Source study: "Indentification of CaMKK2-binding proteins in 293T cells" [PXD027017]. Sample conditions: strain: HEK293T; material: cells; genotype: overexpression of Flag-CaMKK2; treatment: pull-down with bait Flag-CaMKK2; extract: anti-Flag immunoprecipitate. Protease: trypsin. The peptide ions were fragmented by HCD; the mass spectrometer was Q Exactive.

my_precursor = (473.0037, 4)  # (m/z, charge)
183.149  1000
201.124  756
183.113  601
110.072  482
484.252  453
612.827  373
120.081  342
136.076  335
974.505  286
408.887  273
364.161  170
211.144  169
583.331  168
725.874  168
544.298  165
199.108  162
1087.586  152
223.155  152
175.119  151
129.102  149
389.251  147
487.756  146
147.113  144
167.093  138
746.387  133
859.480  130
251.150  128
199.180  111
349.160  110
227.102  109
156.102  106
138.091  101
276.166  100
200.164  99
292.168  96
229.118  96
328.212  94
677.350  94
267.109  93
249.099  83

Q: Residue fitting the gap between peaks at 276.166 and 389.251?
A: A gap of 113.085 fits leucine or isoleucine (L/I), residue mass 113.084.

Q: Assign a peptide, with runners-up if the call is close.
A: EVPIPEHIDIYH(cam)LTR, probability 90%

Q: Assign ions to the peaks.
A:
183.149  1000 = int(PI-CO)
201.124  756 = a(2)
183.113  601 = unknown
110.072  482 = imm. H
484.252  453 = y(11) 3+
612.827  373 = y(9) 2+
120.081  342 = unknown
136.076  335 = imm. Y
974.505  286 = y(7)
408.887  273 = y(9) 3+
364.161  170 = int(PEH)
211.144  169 = int(PI)
583.331  168 = y(4)
725.874  168 = y(11) 2+
544.298  165 = y(8) 2+
199.108  162 = int(PE-CO)
1087.586  152 = y(8)
223.155  152 = int(HI-CO)
175.119  151 = y(1)
129.102  149 = unknown
389.251  147 = y(3)
487.756  146 = y(7) 2+
147.113  144 = unknown
167.093  138 = unknown
746.387  133 = y(5)
859.480  130 = y(6)
251.150  128 = int(HI)
199.180  111 = unknown
349.160  110 = unknown
227.102  109 = int(PE)
156.102  106 = unknown
138.091  101 = unknown
276.166  100 = y(2)
200.164  99 = unknown
292.168  96 = y(4) 2+
229.118  96 = b(2)
328.212  94 = unknown
677.350  94 = y(10) 2+
267.109  93 = int(EH)
249.099  83 = int(EH-H2O)

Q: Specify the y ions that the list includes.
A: y1, y2, y3, y4, y5, y6, y7, y8, y9, y10 and y11.

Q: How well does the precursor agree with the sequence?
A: theoretical_mz=473.0034; error=+0.7 ppm.

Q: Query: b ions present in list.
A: b2.